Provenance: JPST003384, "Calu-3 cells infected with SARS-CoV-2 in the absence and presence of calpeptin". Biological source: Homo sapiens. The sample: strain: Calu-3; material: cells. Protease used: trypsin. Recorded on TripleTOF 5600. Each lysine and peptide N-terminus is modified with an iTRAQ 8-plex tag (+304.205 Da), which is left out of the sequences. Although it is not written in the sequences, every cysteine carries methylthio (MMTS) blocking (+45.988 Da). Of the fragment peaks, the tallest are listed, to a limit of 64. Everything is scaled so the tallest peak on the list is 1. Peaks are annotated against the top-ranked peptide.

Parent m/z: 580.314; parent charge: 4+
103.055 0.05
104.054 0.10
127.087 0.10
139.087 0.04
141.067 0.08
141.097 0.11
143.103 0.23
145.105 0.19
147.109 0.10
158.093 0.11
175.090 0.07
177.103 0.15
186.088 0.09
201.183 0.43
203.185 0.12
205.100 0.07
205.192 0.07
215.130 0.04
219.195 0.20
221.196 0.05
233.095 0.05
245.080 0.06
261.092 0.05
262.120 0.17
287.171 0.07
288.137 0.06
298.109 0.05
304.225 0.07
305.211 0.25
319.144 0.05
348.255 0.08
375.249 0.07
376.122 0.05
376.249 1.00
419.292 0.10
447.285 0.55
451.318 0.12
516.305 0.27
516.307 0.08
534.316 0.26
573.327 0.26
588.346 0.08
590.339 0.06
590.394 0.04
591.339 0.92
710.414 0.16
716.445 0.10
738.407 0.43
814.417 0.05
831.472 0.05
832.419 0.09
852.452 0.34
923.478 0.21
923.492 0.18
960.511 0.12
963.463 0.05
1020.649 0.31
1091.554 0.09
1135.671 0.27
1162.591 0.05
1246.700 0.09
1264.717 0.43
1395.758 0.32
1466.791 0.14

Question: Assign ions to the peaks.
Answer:
  451.318 y(1) +K
  1020.649 y(6)
  1135.671 y(7) +D
  1264.717 y(8) +E
  1395.758 y(9) +M
  1466.791 y(10) +A
  376.249 b(1) +A
  447.285 b(2) +A
  534.316 b(3) +S
  591.339 b(4) +G
  738.407 b(5) +F
  852.452 b(6) +N
  923.492 b(7) +A
  590.394 y(2)-NH3
  1246.700 y(8)-H2O
  516.307 b(3)-H2O
  573.327 b(4)-H2O
  348.255 a(1)
  419.292 a(2)
  710.414 a(5)
  158.093 int(NA-CO)
  186.088 int(NA)
  262.120 int(FN)
  104.054 M immonium
  305.211 intact tag

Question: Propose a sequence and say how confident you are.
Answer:
1. AASGFNAMEDAQTLRK (0.99)